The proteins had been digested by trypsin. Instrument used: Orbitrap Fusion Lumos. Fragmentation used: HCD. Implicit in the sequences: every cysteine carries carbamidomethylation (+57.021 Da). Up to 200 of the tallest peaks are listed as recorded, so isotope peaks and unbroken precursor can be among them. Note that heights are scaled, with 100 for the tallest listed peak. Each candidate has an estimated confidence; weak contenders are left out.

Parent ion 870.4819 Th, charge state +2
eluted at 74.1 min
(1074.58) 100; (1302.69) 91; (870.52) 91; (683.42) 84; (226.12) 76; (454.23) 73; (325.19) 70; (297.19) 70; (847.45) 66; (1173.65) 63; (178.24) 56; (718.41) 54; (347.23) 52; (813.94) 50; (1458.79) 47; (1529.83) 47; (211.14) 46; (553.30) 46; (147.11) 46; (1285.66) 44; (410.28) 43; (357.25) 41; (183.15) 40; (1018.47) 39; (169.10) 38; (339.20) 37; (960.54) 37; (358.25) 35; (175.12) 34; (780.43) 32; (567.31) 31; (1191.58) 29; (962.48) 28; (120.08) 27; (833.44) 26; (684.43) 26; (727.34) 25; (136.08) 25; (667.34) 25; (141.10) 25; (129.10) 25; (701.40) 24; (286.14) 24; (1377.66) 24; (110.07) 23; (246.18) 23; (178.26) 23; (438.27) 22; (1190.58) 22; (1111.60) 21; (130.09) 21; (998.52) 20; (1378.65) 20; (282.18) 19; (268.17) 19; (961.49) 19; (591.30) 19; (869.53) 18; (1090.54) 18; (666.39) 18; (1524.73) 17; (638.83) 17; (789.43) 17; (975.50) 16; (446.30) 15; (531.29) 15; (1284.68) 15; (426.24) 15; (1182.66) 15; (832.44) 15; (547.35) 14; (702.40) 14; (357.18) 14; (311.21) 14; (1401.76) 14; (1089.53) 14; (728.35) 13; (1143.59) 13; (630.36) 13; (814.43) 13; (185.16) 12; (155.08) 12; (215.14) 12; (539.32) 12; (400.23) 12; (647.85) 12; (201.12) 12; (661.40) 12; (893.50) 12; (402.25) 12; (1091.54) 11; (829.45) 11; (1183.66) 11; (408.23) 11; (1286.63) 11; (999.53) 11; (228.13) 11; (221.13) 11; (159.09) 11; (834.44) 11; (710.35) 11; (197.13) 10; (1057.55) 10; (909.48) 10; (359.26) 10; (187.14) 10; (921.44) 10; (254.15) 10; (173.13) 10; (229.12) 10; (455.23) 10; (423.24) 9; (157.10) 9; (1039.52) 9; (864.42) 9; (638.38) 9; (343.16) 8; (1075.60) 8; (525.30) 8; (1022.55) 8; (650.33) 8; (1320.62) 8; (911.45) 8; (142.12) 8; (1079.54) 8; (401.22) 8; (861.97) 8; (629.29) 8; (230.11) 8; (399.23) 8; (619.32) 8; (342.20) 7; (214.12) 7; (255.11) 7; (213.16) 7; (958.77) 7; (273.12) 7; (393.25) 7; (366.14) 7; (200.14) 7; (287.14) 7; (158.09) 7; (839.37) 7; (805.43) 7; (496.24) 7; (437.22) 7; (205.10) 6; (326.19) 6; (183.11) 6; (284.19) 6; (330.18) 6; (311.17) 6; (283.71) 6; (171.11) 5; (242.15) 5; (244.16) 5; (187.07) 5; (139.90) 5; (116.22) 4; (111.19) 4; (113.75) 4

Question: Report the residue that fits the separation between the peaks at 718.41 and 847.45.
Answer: The gap comes to 129.04. The residue that fits is glutamate (E), residue mass 129.04.

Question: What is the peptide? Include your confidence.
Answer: IPAGVEVNIEGNTVTVK (high, 99%)

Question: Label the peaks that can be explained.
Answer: 129.10 y1-H2O | 130.09 y1-NH3 | 141.10 int(PA-CO) | 147.11 y1 | 157.10 int(GV) | 169.10 int(PA) | 173.13 int(TV-CO) | 183.11 int(TV-H2O) | 183.15 a2 | 187.07 int(EG) | 200.14 int(NI-CO) | 201.12 int(TV) | 211.14 b2 | 214.12 int(VN) | 226.12 int(PAG) | 228.13 int(NI) | 229.12 int(VE) | 246.18 y2 | 255.11 int(GNT-H2O) | 273.12 int(GNT) | 282.18 b3 | 286.14 int(GVE) | 287.14 int(GVE) M+1 | 311.21 a4 | 325.19 int(PAGV) | 326.19 int(PAGV) M+1 | 339.20 b4 | 343.16 int(EVN) | 347.23 y3 | 357.18 int(NIE) | 410.28 a5 | 438.27 b5 | 446.30 y4 | 454.23 int(PAGVE) | 455.23 int(PAGVE) M+1 | 539.32 a6 | 547.35 y5 | 553.30 int(PAGVEV) | 567.31 b6 | 661.40 y6 | 666.39 b7 | 701.40 y13^2 | 718.41 y7 | 780.43 b8 | 805.43 y16-NH3^2 | 813.94 y16^2 | 814.43 y16^2 M+1 | 829.45 y8-H2O | 847.45 y8 | 861.97 precursor-NH3^2 | 893.50 b9 | 960.54 y9 | 1022.55 b10 | 1057.55 y10-NH3 | 1074.58 y10 | 1173.65 y11 | 1284.68 y12-H2O | 1285.66 y12-NH3 | 1302.69 y12 | 1401.76 y13 | 1458.79 y14 | 1529.83 y15

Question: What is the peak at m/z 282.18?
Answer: The peak at m/z 282.18 comes from b3, that is, the first 3 residues (IPA), charge 1+.

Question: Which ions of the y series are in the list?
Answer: y1, y2, y3, y4, y5, y6, y7, y8, y9, y10, y11, y12, y13, y14, y15 and y16.

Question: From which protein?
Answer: Large ribosomal subunit protein uL6 (rplF, Q2RFR2), residues 11 to 27; the same sequence is also encoded elsewhere (other genes: 1).